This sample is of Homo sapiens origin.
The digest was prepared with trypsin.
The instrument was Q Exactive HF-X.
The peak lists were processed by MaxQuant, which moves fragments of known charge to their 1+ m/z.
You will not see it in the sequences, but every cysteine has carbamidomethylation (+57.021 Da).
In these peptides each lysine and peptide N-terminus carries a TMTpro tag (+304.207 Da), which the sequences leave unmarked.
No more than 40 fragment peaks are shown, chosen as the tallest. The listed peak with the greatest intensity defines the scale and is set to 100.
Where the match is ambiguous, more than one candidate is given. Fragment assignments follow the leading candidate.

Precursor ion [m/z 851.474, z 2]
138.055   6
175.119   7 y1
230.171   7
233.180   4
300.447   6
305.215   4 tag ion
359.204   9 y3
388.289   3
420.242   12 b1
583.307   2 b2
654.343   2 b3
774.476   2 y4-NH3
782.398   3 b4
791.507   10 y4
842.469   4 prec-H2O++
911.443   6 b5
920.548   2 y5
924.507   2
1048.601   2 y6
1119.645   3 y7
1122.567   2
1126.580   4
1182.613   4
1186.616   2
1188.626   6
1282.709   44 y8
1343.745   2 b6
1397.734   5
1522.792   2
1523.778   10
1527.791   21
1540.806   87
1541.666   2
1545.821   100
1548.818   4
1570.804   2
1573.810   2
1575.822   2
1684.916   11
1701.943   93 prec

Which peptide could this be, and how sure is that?
DYAQEKPSR [99%]

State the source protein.
Ryanodine receptor 2 (RYR2, Q92736), residues 1375 to 1383.

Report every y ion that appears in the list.
y1, y3, y4, y5, y6, y7 and y8.

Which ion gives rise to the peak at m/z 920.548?
m/z 920.548 represents y5, namely the last 5 residues (EKPSR), charge 1+.

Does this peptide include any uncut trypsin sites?
None were missed.